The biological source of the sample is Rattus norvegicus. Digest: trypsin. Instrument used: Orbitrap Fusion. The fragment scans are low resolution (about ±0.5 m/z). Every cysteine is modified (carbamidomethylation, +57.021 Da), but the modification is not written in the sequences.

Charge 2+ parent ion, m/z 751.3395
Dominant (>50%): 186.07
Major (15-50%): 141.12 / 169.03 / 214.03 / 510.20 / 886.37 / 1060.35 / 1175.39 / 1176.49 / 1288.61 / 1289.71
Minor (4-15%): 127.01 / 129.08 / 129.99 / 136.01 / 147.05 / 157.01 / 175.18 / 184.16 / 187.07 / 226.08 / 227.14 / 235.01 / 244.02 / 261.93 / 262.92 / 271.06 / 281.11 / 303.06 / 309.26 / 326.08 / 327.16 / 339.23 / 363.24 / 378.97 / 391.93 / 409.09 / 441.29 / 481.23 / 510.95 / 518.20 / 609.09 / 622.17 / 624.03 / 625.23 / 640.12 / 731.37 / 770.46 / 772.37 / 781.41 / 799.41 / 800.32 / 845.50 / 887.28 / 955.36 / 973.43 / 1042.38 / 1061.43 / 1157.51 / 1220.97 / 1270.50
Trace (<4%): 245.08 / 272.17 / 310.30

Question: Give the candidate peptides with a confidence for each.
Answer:
  NVLDSSSSSDFTSR: 99%

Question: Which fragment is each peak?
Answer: {"175.18": "y1", "261.93": "y2", "363.24": "y3", "510.20": "y4", "625.23": "y5", "799.41": "y7", "886.37": "y8", "973.43": "y9", "1060.35": "y10", "1175.39": "y11", "1288.61": "y12", "214.03": "b2", "327.16": "b3", "157.01": "y1-H2O", "244.02": "y2-H2O", "781.41": "y7-H2O", "955.36": "y9-H2O", "1042.38": "y10-H2O", "1157.51": "y11-H2O", "1270.50": "y12-H2O", "309.26": "b3-H2O", "772.37": "b8-H2O", "186.07": "a2", "800.32": "y7 isotope", "887.28": "y8 isotope", "1061.43": "y10 isotope", "1176.49": "y11 isotope", "1289.71": "y12 isotope"}

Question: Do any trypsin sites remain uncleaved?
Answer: There are none.